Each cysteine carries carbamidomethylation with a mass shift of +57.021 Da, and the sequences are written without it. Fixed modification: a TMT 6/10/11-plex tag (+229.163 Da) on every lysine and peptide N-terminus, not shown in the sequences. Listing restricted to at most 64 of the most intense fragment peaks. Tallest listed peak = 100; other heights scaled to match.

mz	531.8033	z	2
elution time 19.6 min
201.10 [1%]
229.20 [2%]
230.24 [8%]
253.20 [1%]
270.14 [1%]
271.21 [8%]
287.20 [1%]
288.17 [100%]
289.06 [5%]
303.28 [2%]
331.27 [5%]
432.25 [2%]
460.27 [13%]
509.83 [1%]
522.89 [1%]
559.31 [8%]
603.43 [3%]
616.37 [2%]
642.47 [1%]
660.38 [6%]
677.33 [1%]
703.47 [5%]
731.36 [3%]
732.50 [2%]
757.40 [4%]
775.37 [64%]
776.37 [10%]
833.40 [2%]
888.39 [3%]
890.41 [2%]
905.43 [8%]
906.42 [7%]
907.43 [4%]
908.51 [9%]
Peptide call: TEVTDLR [0.99]
Modified residues: only the fixed ones
Bond coverage: 6 of 6
Stretches of unproven order: none
Annotated peaks: y2-NH3 at 271.21; y2 at 288.17; a1 at 303.28; b1 at 331.27; a2 at 432.25; b2 at 460.27; b3 at 559.31; y5 at 603.43; b4 at 660.38; b5-H2O at 757.40; b5 at 775.37; b5 iso1 at 776.37; b6 at 888.39

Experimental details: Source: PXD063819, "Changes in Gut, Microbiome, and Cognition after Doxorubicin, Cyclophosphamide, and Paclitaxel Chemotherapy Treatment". Origin (species): Mus musculus. The protease used was trypsin. Spectra were acquired on Orbitrap Eclipse. Low-resolution MS/MS; allow 0.5 m/z on fragment masses.